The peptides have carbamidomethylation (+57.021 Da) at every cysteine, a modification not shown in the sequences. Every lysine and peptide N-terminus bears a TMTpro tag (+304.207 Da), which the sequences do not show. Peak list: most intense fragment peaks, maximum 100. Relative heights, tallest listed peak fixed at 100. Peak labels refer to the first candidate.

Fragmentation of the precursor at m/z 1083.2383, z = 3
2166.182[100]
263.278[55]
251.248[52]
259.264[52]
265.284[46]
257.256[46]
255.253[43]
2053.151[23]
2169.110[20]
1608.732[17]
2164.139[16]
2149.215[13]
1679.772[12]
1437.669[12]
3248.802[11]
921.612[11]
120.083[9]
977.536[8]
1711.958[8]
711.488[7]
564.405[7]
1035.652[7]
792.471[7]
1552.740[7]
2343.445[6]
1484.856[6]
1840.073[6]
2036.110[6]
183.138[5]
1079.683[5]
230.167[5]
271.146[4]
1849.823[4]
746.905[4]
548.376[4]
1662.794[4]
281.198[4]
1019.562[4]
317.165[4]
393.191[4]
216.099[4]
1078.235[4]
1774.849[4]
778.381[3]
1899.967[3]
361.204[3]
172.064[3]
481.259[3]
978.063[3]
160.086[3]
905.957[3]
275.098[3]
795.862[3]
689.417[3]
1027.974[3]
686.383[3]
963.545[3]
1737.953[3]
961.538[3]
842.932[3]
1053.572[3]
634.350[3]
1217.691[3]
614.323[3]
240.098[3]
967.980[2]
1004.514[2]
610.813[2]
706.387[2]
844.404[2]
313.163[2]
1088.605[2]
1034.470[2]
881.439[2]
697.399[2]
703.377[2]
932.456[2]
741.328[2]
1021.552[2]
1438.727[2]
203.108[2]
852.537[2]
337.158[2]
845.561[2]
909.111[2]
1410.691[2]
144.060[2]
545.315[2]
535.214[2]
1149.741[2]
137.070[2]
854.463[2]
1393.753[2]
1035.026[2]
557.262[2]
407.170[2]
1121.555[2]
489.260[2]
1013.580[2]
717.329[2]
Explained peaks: 120.083 [imm F], 564.405 [y2], 921.612 [y5], 1035.652 [y6], 1121.555 [b7], 1437.669 [b10], 1608.732 [b12], 1679.772 [b13], 1774.849 [b14-H2O]
Hits:
- TPSELECSQTNGALCFINPLFLK (90%)
Modifications: only the fixed ones
Theoretical neutral mass: 3246.6914 Da
Precursor mass error: +0.5 ppm
Explained intensity: 10%
Backbone bonds with an ion: 7 of 22
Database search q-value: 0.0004
Neutral mass: 3246.693 Da
Residues the ladder does not order: T1-C7, S8-T10, N11-G12, L14-I17, P19-F21, L22-K23

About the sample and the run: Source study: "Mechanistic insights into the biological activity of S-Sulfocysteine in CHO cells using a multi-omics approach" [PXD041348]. Species of origin: Cricetulus griseus. Cell pellets lysed in RIPA, reduced/alkylated, on-bead trypsin digestion (KingFisher), TMTpro 16plex labeling, mixed, high-pH reversed-phase fractionation; nanoLC on Aurora C18 column with timsTOF Pro in DDA-PASEF positive mode. The sample: run type: fraction series; strain: CHO-K1 GS; material: cells; extract: tryptic peptides, high pH reversed-phase fraction; fraction: fraction 4. Enzymatic digestion was performed using trypsin. For these measurements the instrument was timsTOF Pro.